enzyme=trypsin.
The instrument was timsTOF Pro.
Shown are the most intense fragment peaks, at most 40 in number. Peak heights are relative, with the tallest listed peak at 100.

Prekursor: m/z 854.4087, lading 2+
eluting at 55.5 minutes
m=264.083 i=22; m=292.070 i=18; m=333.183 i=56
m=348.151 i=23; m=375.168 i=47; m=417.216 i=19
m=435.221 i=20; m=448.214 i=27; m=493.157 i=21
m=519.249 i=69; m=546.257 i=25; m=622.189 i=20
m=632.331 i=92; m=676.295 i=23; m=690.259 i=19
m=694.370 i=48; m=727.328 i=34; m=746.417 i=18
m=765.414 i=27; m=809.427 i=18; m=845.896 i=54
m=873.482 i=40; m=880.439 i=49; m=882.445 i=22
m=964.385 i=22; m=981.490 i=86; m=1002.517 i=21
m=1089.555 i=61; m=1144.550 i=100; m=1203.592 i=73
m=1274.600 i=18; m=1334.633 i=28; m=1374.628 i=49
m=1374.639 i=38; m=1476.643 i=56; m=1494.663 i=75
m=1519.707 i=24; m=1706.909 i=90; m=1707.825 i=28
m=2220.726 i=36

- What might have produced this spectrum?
  AVYTEYTDATFTTPK (0.99)

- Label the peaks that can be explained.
  1144.550: y10, 981.490: y9, 845.896: precursor-NH3++, 880.439: y8, 694.370: y6, 1374.639: y12, 727.328: b6, 765.414: y7, 546.257: b5-H2O, 435.221: b4, 417.216: b4-H2O
Further peaks fit a co-eluting peptide: TLC[+57.0215]MNSEQILADGTR [z=2] - 375.168: b3, 448.214: y4, 519.249: y5, 632.331: y6, 873.482: y8, 964.385: b8, 1002.517: y9, 1089.555: y10, 1203.592: y11, 1334.633: y12, 1494.663: y13